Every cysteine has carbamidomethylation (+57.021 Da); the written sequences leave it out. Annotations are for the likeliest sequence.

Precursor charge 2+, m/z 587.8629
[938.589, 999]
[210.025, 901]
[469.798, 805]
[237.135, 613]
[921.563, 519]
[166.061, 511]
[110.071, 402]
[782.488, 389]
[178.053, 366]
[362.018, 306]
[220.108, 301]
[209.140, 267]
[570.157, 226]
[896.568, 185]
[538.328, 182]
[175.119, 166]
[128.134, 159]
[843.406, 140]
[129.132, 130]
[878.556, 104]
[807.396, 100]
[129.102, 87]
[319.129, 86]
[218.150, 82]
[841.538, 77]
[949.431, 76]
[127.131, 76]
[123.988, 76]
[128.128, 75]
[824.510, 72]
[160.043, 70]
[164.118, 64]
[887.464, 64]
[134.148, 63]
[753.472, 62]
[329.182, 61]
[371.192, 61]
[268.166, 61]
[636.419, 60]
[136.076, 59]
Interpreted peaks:
y1	175.119
y7	841.538
y8	938.589
y8^2	469.798
y9^2	538.328
b2	237.135
y6-NH3	753.472
y7-NH3	824.510
y8-NH3	921.563
a2	209.140
int. PAV	268.166
int. PAVVIR	636.419
immonium H	110.071
Best match: VHPAVVIRQR, probable, 90%
Chemical formula: C52H91N19O12
Calculated mass: 1173.7095 Da
Precursor error: +1.5 ppm
Intensity explained: 47%
Protein match: Large ribosomal subunit protein uL14 (Rpl23, P62830)
Protein positions: 76-85
Precursor neutral mass: 1173.711 Da
Stretches of unproven order: A4-Q9

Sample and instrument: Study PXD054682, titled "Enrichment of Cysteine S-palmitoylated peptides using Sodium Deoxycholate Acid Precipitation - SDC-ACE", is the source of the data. Species listed for the study: Acyrthosiphon pisum and Mus musculus. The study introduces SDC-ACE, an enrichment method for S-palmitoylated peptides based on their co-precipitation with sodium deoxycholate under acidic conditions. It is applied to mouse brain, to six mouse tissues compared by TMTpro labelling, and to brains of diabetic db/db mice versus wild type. Conditions of this sample: material: tissue membrane protein fraction (pooled TMT mix of six tissues); tmt channels: kidney, heart, brain, liver, brown adipose tissue, white adipose tissue (2 replicates each), tissue mixture; extract: SDC-ACE enriched de-palmitoylated peptides; method: TMTpro labelling, high pH RP fractionation, Orbitrap Exploris 480, HCD; fraction: high pH fraction 02. Protein cleavage by trypsin. Spectra were acquired by HCD fragmentation.